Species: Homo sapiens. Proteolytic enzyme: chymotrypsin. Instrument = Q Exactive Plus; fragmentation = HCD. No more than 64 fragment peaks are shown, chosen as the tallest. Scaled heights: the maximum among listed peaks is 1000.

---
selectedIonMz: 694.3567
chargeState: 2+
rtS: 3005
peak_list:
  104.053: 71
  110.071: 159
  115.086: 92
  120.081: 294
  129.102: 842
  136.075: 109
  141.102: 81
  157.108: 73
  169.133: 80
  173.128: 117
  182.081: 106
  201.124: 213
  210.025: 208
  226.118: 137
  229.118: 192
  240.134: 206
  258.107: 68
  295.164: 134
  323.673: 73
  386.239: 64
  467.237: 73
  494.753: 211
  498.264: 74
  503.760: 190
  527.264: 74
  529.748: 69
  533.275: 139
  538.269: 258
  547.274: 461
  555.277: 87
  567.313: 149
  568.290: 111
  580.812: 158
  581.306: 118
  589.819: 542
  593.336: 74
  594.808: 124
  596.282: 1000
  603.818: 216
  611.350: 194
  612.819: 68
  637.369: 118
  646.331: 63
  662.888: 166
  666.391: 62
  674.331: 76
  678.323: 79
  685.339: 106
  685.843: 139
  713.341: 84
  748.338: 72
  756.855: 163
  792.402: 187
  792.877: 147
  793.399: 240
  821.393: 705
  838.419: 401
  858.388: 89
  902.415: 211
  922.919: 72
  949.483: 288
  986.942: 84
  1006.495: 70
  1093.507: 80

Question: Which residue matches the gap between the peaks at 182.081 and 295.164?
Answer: With a residue mass of 113.084, leucine or isoleucine (L/I) matches the gap of 113.083.

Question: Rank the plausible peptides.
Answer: RFYEPQKGSIY
Assignment confidence: strong

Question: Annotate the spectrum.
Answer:
596.282  b4
821.393  b6
547.274  b9++
120.081  Imm-F
949.483  b7
538.269  b9-H2O++
793.399  a6
603.818  b10++
201.124  internal-SI
494.753  b8-H2O++
611.350  internal-PQKGSI
503.760  b8++
567.313  y5
685.843  precursor-NH3++
226.118  internal-PQ
295.164  y2
594.808  b10-H2O++
173.128  internal-SI-CO
568.290  a4
136.075  Imm-Y
685.339  precursor-H2O++
182.081  y1
498.264  internal-PQKGS
467.237  b3
1006.495  b8
386.239  internal-KGSI

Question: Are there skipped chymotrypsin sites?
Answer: 2 altogether: after F2 and Y3.

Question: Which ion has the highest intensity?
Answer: The identity of the m/z 596.282 peak is b4: the first 4 residues (RFYE), charge 1+.

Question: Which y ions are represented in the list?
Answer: y1, y2 and y5.

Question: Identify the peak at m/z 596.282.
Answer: At m/z 596.282 the ion is b4, which denotes the first 4 residues (RFYE), charge 1+.